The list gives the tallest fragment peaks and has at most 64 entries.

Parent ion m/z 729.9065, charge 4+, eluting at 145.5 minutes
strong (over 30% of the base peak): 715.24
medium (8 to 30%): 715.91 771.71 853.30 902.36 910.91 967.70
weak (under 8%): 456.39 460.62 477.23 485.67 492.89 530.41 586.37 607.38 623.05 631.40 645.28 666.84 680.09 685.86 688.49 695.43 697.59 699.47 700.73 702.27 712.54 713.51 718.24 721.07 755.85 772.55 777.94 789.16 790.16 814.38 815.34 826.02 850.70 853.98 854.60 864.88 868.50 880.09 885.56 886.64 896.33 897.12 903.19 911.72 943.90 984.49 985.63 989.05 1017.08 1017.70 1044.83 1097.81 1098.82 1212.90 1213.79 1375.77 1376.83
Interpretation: (+57.02)-GVQLMLDAVIDYLPSPLDVKPIIGHR 35%
Precursor neutral mass: 2915.597 Da
Fragment assignments: 715.24 is y13++, 477.23 is y13+++, 771.71 is y14++, 853.30 is y15++, 910.91 is y16++, 586.37 is b5, 814.38 is b7, 984.49 is b9, 1212.90 is b11, 815.34 is b7 isotope, 1213.79 is b11 isotope

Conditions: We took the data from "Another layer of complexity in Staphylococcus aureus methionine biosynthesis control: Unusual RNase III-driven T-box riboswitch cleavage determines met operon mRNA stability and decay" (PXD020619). The sample analysed here came from Staphylococcus aureus subsp. aureus str. Newman. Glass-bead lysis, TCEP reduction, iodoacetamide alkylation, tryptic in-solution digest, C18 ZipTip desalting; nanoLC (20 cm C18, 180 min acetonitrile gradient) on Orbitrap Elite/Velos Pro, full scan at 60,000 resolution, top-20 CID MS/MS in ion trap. Enzyme used for proteolysis: trypsin. Acquired with CID fragmentation. Fragments were measured at unit resolution, so match them within 0.5 m/z.